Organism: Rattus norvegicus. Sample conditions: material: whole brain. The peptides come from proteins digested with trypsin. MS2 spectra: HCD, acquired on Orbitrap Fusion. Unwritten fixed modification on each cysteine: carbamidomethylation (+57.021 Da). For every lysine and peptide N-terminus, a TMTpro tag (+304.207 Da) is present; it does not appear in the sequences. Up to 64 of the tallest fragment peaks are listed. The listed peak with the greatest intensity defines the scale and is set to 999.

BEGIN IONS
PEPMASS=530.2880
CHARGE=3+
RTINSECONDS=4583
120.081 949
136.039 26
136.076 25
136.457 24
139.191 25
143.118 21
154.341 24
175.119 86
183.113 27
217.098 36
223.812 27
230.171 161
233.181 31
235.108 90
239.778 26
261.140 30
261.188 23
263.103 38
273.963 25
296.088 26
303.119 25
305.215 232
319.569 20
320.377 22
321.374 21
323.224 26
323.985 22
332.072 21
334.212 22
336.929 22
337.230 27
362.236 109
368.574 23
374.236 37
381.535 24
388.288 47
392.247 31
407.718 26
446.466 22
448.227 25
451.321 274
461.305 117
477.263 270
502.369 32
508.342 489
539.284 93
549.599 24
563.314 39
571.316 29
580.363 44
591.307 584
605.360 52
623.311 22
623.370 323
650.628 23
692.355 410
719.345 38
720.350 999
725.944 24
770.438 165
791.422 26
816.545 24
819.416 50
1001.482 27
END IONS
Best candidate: GDNEVFDGK (99%)
Modified residues: only the fixed ones; Explained intensity: 76%; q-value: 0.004; Species: Rattus norvegicus; Precursor neutral mass: 1587.842 Da; Residues whose order the peaks leave open: none
Peaks accounted for:
120.081 → Imm-F
235.108 → int FD-CO
263.103 → int FD
305.215 → intact tag
362.236 → b1+
451.321 → y1+
477.263 → b2+
508.342 → y2+
563.314 → a3+
591.307 → b3+
605.360 → y3-H2O+
623.370 → y3+
692.355 → a4+
720.350 → b4+
770.438 → y4+
791.422 → a5+
819.416 → b5+